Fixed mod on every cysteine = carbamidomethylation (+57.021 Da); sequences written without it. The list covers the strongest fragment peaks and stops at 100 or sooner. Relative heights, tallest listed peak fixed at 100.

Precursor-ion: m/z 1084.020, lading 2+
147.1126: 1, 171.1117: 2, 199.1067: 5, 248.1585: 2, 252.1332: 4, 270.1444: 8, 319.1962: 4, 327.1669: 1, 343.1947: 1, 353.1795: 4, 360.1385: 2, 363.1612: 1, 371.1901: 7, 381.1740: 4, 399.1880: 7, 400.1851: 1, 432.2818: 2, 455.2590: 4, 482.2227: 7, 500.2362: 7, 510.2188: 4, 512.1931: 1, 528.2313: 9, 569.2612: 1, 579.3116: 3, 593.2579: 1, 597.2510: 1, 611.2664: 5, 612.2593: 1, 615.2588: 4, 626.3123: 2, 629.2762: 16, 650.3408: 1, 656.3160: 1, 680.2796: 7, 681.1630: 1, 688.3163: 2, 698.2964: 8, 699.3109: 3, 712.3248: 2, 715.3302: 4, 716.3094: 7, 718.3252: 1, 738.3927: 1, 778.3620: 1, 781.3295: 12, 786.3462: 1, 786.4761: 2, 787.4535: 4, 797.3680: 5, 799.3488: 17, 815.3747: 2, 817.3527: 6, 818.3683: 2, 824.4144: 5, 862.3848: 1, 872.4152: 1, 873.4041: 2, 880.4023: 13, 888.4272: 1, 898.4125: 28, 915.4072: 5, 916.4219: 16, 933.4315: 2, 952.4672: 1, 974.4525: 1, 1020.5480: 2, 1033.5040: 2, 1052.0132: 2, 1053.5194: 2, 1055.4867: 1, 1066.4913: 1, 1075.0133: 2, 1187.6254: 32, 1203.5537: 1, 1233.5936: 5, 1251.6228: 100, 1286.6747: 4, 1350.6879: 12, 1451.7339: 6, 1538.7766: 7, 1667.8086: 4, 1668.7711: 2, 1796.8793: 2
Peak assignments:
147.11,y1
171.11,a2
199.11,b2
248.16,y2
252.13,b3-18
270.14,b3
319.20,y3
343.19,a4
353.18,b4-18
360.14,internal TEE
371.19,b4
399.19,internal PATE
432.28,y4
482.22,b5-18
500.24,b5
528.23,internal PATEE
579.31,y5
611.27,b6-18
615.26,internal PATEES
626.31,y12(2+)
629.28,b6
688.32,a7
698.30,b7-18
716.31,b7
799.35,b8-18
817.35,b8
824.41,y8
888.43,a9
898.41,b9-18
916.42,b9
952.47,y9
1033.50,y20(2+)
1053.52,y10
1075.01,p-18(2+)
1187.63,y12-64
1233.59,y12-18
1251.62,y12
1350.69,y13
1451.73,y14
1538.78,y15
1667.81,y16
Peptide: TPATEESTVPTTQSSAM(ox)LATK - firm
Molecular formula: C89H151N23O37S
Monoisotopic mass: 2166.0362 Da
Matched intensity: 77%
From protein: CaM kinase-like vesicle-associated protein (CAMKV, Q8NCB2)
Residues: 435-455
Species: Homo sapiens
Neutral mass: 2166.025 Da

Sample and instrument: The sample was obtained from Homo sapiens. Fragmentation by HCD.